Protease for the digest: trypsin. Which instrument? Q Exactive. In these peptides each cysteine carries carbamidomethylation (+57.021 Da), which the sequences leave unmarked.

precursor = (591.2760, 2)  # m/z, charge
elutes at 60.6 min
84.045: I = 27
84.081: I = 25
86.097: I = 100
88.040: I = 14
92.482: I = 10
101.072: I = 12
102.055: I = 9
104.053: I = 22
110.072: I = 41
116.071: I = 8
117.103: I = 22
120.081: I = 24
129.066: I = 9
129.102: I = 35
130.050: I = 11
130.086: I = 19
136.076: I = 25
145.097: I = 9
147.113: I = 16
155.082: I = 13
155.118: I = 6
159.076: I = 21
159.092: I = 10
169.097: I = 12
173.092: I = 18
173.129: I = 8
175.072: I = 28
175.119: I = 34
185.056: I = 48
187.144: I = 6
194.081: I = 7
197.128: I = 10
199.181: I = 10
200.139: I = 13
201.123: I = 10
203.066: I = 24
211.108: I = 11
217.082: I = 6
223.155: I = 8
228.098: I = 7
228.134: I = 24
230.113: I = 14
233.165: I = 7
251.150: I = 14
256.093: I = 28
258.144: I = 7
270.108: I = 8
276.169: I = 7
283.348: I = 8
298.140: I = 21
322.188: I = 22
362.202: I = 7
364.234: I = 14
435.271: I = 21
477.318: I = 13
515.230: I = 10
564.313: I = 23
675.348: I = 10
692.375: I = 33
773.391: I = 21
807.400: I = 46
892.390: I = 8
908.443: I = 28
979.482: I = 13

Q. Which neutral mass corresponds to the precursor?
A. 1180.537 Da, calculated as (m/z − 1.00728) × 2.

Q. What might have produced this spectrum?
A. DSATDQELFR
Probability: 0.99

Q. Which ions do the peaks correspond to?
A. imm. L/I (86.10), b2-18 (185.06), y6 (807.40), y1 (175.12), y5 (692.38), a2 (175.07), y7 (908.44), b3-18 (256.09), imm. E-18 (84.05), imm. F (120.08), b2 (203.07), y4 (564.31), y2 (322.19), internal SA (159.08), y3 (435.27), internal AT (173.09), a1 (88.04), y8 (979.48), internal AT-18 (155.08), imm. Q (101.07), y5-17 (675.35), imm. E (102.06), internal AT-28 (145.10), internal TD (217.08)

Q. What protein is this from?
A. Geranylgeranyl transferase type-2 subunit alpha (rabggta, A0A8C4EZY7), residues 360 to 369.